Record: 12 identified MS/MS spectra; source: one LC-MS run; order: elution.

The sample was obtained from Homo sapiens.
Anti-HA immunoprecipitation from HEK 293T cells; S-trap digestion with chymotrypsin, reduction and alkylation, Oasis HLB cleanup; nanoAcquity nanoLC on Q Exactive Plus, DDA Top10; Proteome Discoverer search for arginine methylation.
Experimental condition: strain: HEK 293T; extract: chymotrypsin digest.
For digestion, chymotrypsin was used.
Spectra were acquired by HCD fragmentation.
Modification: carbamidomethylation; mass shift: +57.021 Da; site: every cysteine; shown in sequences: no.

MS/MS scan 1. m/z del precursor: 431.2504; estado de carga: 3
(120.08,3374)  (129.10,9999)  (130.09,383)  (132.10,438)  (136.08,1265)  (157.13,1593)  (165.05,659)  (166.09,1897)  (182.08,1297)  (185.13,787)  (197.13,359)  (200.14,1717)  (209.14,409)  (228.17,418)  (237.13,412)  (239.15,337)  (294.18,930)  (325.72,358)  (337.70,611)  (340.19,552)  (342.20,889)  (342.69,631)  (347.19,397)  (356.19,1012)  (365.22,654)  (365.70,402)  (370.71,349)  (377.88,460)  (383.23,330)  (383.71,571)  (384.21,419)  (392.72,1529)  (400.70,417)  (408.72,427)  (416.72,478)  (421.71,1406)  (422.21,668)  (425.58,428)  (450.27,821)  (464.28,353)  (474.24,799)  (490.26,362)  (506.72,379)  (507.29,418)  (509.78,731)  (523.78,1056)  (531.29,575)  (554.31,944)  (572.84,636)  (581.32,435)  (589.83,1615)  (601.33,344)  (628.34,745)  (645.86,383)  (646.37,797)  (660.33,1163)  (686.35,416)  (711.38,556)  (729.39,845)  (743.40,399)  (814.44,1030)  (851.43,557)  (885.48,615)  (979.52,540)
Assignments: 120.08 imm(F), 157.13 a2+, 166.09 y1+, 185.13 b2+, 294.18 y2+, 365.22 y3+, 425.58 p-NH3+++, 490.26 y9++, 554.31 y10++, 589.83 y11++, 851.43 y8+, 979.52 y9+
Best candidate: LAKKSGENVAKF
Est. probability: 99%
Cleavages seen: 7 of 11
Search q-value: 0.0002
Species: Homo sapiens
Neutral mass: 1290.729 Da

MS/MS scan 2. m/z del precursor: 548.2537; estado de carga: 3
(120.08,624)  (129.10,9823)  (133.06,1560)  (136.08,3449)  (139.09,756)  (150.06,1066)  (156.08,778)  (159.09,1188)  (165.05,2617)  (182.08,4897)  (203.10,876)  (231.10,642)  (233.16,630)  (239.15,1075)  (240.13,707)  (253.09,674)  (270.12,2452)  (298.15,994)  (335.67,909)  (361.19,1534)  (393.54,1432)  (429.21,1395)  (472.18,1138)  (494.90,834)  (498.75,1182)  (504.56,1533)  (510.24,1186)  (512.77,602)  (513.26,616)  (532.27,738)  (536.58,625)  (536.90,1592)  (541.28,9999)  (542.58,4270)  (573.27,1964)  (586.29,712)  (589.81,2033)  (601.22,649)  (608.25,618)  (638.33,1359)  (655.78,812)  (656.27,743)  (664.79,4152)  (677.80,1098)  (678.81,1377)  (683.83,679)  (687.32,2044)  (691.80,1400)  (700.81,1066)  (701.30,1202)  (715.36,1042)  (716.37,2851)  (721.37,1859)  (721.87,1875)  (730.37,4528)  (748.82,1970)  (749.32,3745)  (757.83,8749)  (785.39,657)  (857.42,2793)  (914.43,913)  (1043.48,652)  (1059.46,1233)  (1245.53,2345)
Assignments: 133.06 y1+, 159.09 imm(W), 253.09 y2-NH3+, 270.12 y2+, 298.15 b2-NH3+, 472.18 y4+, 512.77 b8-H2O++, 513.26 b8-NH3++, 542.58 p-NH3+++, 586.29 b9++, 601.22 y5+, 608.25 y10++, 655.78 y11-H2O++, 656.27 y11-NH3++, 664.79 y11++, 678.81 b11-NH3++, 687.32 b11++, 748.82 y12-H2O++, 749.32 y12-NH3++, 757.83 y12++
Best candidate: KWLREAEEESDHN
Est. probability: 99%
Cleavages seen: 7 of 12
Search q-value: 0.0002
Species: Homo sapiens
Neutral mass: 1641.739 Da

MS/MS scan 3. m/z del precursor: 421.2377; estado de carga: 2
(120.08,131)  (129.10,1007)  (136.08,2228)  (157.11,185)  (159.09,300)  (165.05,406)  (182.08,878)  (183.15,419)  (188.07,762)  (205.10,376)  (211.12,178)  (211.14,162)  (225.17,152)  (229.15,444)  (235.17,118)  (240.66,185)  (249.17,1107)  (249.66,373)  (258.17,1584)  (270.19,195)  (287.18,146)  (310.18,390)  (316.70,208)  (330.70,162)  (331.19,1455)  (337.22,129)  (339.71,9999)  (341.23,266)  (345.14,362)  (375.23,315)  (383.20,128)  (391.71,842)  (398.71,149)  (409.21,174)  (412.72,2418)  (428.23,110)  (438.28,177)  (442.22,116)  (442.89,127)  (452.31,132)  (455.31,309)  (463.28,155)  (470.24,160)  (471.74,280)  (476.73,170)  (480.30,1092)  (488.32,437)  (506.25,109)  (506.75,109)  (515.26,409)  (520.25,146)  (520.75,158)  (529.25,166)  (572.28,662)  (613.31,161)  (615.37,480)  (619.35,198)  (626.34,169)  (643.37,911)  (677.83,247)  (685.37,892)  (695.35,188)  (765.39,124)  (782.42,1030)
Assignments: 159.09 imm(W), 205.10 y1+, 270.19 b2+, 341.23 b3+, 412.72 p-NH3++, 438.28 b4+, 572.28 y5+, 685.37 y6+
Best candidate: RLAPAQW
Est. probability: 95%
Cleavages seen: 5 of 6
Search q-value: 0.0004
Species: Homo sapiens
Neutral mass: 840.461 Da

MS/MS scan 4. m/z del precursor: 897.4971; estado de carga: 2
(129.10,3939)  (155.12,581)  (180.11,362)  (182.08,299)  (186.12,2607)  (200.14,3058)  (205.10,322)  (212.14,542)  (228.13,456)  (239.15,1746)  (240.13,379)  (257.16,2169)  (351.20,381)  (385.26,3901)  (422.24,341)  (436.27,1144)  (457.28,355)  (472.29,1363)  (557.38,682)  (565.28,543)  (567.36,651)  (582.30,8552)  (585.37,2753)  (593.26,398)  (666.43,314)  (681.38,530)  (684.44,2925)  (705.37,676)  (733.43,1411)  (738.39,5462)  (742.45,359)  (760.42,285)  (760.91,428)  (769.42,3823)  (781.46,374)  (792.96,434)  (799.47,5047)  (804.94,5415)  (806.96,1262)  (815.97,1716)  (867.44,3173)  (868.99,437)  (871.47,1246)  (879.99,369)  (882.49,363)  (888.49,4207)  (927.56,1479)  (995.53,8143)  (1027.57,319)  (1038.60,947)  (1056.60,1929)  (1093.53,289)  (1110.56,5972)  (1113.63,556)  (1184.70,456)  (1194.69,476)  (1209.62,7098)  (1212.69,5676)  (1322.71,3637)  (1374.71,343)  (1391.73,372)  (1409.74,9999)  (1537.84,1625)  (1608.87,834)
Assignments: 182.08 y1+, 186.12 b2+, 200.14 int(KA), 239.15 b3-H2O+, 240.13 b3-NH3+, 257.16 b3+, 385.26 b4+, 472.29 b5+, 557.38 a6+, 565.28 y4-NH3+, 567.36 b6-H2O+, 582.30 y4+, 585.37 b6+, 666.43 b7-H2O+, 684.44 b7+, 705.37 y12++, 733.43 b14++, 738.39 y6+, 760.42 y13-H2O++, 760.91 y13-NH3++, 769.42 y13++, 781.46 b8-H2O+, 799.47 b8+, 804.94 y14++, 806.96 b15++, 867.44 y7+, 868.99 y15++, 888.49 p-H2O++, 927.56 b9+, 995.53 y8+, 1038.60 b10-H2O+, 1056.60 b10+, 1093.53 y9-NH3+, 1110.56 y9+, 1113.63 b11+, 1184.70 a12+, 1194.69 b12-H2O+, 1209.62 y10+, 1212.69 b12+, 1322.71 y11+, 1391.73 y12-H2O+, 1409.74 y12+, 1537.84 y13+, 1608.87 y14+
Best candidate: GKAKSIVDKEGVPRFY
Est. probability: 99%
Cleavages seen: 14 of 15
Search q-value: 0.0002
Neutral mass: 1792.980 Da

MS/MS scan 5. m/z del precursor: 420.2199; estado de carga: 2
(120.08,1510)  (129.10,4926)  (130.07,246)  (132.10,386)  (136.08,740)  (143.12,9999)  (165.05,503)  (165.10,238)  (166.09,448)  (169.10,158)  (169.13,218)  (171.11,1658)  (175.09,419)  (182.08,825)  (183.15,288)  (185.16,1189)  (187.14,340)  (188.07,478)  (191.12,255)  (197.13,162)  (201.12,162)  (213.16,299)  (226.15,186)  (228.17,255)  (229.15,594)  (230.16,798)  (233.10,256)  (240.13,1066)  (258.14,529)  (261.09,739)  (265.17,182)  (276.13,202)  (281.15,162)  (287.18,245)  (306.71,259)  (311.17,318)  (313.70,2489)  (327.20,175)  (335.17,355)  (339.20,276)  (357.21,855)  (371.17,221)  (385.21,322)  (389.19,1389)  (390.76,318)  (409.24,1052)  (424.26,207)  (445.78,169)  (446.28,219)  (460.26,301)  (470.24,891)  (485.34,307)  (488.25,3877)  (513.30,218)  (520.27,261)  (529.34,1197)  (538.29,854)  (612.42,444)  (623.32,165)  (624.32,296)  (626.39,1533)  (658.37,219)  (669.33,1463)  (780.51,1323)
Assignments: 136.08 imm(Y), 143.12 a2+, 171.11 b2+, 182.08 y1+, 281.15 y2+, 335.17 y5++, 339.20 int(EKV-H2O), 357.21 int(EKV), 371.17 int(MEK-H2O), 389.19 int(MEK), 409.24 y3+, 488.25 int(MEKV), 520.27 y4-H2O+, 538.29 y4+, 669.33 y5+
Best candidate: GIMEKVY
Est. probability: 99%
Cleavages seen: 5 of 6
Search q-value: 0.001
Species: Homo sapiens
Neutral mass: 838.425 Da

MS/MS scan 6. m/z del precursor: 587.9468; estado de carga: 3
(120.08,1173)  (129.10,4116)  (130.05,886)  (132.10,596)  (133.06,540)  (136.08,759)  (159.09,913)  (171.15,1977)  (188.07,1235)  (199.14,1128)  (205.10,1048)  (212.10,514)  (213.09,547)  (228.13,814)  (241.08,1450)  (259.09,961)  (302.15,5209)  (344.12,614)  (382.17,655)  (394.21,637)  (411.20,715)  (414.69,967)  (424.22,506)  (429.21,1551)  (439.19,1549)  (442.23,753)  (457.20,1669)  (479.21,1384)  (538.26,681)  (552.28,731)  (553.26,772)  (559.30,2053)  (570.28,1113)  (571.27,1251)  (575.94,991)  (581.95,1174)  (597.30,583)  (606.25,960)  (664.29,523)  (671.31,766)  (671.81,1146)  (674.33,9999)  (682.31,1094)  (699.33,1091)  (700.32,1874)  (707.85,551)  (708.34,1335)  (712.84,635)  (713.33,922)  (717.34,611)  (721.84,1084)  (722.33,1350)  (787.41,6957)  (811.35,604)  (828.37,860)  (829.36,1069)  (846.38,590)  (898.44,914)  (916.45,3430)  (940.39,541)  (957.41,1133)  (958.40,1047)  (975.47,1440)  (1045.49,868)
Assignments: 159.09 imm(W), 205.10 y1+, 212.10 b2-H2O+, 213.09 b2-NH3+, 241.08 int(EE-H2O), 259.09 int(EE), 302.15 y2+, 394.21 y6++, 414.69 b7-H2O++, 442.23 b4-NH3+, 479.21 b8-H2O++, 559.30 y4+, 571.27 b5-NH3+, 581.95 p-H2O+++, 671.31 b11-H2O++, 671.81 b11-NH3++, 674.33 y5+, 699.33 b6-H2O+, 700.32 b6-NH3+, 717.34 b6+, 721.84 b12-H2O++, 722.33 b12-NH3++, 787.41 y6+, 828.37 b7-H2O+, 829.36 b7-NH3+, 846.38 b7+, 898.44 y7-H2O+, 916.45 y7+, 957.41 b8-H2O+, 958.40 b8-NH3+, 1045.49 y8+
Best candidate: QTKTEEEEIDRTPW
Est. probability: 99%
Cleavages seen: 7 of 13
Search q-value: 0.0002
Species: Homo sapiens
Neutral mass: 1760.819 Da

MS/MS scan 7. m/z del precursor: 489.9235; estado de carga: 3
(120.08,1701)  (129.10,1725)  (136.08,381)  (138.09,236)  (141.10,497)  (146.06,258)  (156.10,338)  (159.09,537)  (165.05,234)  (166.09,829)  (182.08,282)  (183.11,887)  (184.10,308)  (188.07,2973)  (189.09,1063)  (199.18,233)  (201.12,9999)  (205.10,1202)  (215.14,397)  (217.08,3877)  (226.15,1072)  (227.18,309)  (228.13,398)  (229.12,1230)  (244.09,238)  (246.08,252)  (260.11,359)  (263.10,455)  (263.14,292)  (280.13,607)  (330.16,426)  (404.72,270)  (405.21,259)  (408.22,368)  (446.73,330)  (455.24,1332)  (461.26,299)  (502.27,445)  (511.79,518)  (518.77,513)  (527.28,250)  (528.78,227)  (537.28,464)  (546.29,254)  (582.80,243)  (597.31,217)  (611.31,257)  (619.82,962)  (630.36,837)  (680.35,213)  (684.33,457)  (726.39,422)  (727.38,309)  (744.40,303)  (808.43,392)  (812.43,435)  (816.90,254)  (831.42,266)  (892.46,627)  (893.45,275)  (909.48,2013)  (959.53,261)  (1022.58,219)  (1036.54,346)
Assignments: 159.09 imm(W), 205.10 y1+, 404.72 b7++, 461.26 b8++, 518.77 b9++, 582.80 b10++, 808.43 b7+, 1036.54 b9+
Best candidate: KVHNESILDQVW
Est. probability: 90%
Cleavages seen: 5 of 11
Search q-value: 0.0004
Species: Homo sapiens
Neutral mass: 1466.749 Da

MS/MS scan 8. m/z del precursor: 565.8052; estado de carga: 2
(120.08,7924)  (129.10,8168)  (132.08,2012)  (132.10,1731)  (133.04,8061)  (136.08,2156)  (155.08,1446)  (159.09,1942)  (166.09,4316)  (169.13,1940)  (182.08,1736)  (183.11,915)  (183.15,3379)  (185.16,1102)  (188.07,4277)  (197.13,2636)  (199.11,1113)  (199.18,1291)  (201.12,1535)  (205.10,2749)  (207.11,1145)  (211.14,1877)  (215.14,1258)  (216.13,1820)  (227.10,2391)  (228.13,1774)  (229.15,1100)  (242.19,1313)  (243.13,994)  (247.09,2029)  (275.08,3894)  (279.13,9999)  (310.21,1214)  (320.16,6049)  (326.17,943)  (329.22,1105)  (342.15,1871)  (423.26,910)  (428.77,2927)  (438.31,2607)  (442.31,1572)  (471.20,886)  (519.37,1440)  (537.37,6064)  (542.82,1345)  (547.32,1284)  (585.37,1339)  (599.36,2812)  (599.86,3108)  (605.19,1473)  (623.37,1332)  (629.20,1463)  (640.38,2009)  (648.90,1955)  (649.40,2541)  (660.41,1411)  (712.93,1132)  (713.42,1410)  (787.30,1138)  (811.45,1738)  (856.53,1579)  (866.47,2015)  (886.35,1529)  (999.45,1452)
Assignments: 120.08 imm(F), 133.04 imm(C(cam)), 166.09 y1+, 205.10 y2-H2O+, 247.09 a3+, 275.08 b3+, 310.21 int(PVI), 320.16 y3+, 428.77 y8++, 438.31 int(PVIK), 471.20 b5+, 537.37 int(PVIKV), 547.32 y5+, 660.41 y6+, 811.45 b8+, 856.53 y8+
Best candidate: GGCPVIKVPGF
Est. probability: 99%
Cleavages seen: 5 of 10
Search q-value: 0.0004
Species: Homo sapiens
Neutral mass: 1129.596 Da

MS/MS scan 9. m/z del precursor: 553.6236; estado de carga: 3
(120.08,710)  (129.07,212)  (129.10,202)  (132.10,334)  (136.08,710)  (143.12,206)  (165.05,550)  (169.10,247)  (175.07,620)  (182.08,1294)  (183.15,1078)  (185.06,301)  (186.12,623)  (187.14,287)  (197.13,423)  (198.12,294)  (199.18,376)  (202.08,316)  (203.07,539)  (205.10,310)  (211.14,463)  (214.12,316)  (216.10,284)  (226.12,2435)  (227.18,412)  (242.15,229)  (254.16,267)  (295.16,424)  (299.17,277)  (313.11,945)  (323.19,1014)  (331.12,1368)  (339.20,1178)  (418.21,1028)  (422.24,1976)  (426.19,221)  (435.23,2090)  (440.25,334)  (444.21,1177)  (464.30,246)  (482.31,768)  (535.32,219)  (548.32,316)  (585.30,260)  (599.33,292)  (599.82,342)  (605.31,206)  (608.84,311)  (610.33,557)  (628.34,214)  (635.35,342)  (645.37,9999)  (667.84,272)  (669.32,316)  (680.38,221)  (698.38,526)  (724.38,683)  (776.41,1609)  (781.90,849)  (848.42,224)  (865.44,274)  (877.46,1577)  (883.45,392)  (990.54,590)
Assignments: 136.08 imm(Y), 175.07 a2+, 182.08 y1+, 183.15 int(LP-CO), 185.06 b2-H2O+, 198.12 int(PQ-CO), 203.07 b2+, 211.14 int(LP), 216.10 int(SQ), 226.12 int(PQ), 242.15 int(QL), 254.16 int(PR), 313.11 b3-H2O+, 323.19 y5++, 331.12 b3+, 339.20 int(QLP), 418.21 y3-NH3+, 426.19 b4-H2O+, 435.23 y3+, 440.25 int(PQLT), 444.21 b4+, 464.30 int(PLPR), 548.32 y4+, 599.33 y10-H2O++, 599.82 y10-NH3++, 628.34 y5-NH3+, 645.37 y5+, 669.32 b6+, 776.41 y6+, 865.44 b8-H2O+, 877.46 y7+, 883.45 b8+, 990.54 y8+
Best candidate: DSQLPQLTMPLPRY
Est. probability: 99%
Cleavages seen: 10 of 13
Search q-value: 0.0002
Species: Homo sapiens
Neutral mass: 1657.849 Da

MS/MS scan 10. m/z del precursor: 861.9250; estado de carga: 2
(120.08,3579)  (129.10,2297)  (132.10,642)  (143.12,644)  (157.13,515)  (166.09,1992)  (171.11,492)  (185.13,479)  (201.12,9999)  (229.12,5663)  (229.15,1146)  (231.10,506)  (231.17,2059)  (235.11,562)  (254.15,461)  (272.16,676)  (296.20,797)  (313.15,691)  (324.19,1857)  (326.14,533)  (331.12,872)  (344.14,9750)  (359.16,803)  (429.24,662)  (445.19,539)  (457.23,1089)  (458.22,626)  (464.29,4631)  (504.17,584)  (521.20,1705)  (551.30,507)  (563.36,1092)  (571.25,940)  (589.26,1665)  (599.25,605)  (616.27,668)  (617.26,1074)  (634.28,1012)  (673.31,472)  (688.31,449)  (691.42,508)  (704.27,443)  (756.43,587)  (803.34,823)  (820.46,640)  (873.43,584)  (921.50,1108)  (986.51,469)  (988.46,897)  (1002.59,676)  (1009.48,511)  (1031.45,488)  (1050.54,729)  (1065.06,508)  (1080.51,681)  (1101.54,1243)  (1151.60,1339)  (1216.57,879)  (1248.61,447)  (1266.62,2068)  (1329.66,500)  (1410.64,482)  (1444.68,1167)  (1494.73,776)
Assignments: 120.08 imm(F), 143.12 int(GL-CO), 166.09 y1+, 171.11 int(GL), 201.12 a2+, 229.12 b2+, 231.10 int(TE), 326.14 b3-H2O+, 344.14 b3+, 359.16 int(TEQ), 429.24 a4+, 445.19 int(DLDT), 457.23 b4+, 458.22 int(TEQV), 464.29 y4+, 563.36 y5+, 673.31 b6+, 691.42 y6+, 820.46 y7+, 921.50 y8+, 1050.54 y9+, 1151.60 y10+, 1248.61 y11-H2O+, 1266.62 y11+, 1444.68 b13+, 1494.73 y13+
Best candidate: DIDLDTETEQVKGLF
Est. probability: 99%
Cleavages seen: 12 of 14
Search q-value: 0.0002
Species: Homo sapiens
Neutral mass: 1721.835 Da

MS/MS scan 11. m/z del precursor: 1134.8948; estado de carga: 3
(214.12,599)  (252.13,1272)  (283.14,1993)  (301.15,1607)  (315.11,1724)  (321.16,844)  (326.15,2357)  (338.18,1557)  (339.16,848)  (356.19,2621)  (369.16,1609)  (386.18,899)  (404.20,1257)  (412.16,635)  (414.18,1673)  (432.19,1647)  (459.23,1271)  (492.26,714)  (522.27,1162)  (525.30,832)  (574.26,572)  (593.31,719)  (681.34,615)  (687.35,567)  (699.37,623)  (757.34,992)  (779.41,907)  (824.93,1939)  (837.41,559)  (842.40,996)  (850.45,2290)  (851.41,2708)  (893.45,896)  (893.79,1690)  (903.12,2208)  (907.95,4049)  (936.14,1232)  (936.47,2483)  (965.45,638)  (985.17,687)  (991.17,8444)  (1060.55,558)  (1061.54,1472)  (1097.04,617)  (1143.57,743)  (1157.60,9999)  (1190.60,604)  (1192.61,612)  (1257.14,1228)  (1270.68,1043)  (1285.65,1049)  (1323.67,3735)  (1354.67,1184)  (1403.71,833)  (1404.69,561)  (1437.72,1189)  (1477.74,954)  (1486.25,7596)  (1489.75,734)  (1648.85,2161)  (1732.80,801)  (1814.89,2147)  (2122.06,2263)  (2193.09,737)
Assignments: 214.12 b3+, 283.14 b4-H2O+, 301.15 b4+, 326.15 int(MPP), 338.18 int(SHL), 404.20 a5+, 414.18 b5-H2O+, 432.19 b5+, 459.23 y4+, 492.26 int(PGSHL), 522.27 int(PPMPV), 525.30 int(PVASVA), 574.26 y5+, 593.31 int(PPMPVA), 687.35 y6+, 699.37 int(PPLYLD), 757.34 b8+, 824.93 y15++, 1060.55 y9+, 1097.04 y21++, 1157.60 y10+, 1270.68 y11+, 1323.67 y26++, 1437.72 y28++, 1486.25 y29++, 1648.85 y15+, 2122.06 y20+, 2193.09 y21+
Best candidate: GGVSMPPMPVASVAPSASMPGSHLPPLYLDGHVF
Est. probability: 90%
Cleavages seen: 14 of 33
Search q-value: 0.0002
Species: Homo sapiens
Neutral mass: 3401.663 Da

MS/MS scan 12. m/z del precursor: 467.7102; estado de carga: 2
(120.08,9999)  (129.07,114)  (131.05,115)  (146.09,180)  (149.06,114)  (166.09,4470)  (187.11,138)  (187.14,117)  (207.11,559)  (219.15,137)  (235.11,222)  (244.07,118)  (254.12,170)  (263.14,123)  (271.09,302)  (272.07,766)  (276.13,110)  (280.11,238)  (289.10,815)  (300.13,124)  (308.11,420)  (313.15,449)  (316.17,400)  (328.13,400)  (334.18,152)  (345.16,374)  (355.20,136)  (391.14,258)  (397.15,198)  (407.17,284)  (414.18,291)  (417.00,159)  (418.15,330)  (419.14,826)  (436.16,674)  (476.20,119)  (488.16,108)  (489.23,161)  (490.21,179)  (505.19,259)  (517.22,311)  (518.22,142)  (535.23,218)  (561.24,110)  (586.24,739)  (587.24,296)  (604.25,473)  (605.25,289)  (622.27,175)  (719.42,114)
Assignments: 120.08 imm(F), 166.09 y1+, 187.11 int(VS), 207.11 int(SF-CO), 235.11 int(SF), 271.09 b2-H2O+, 272.07 b2-NH3+, 280.11 int(CF-CO), 289.10 b2+, 308.11 int(CF), 313.15 y2+, 316.17 int(FVS-H2O), 334.18 int(FVS), 407.17 int(CFV), 418.15 b3-H2O+, 419.14 b3-NH3+, 436.16 b3+, 517.22 b4-H2O+, 535.23 b4+, 604.25 b5-H2O+, 622.27 b5+
Best candidate: QCFVSFF
Est. probability: 99%
Cleavages seen: 5 of 6
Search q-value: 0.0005
Species: Homo sapiens
Neutral mass: 933.406 Da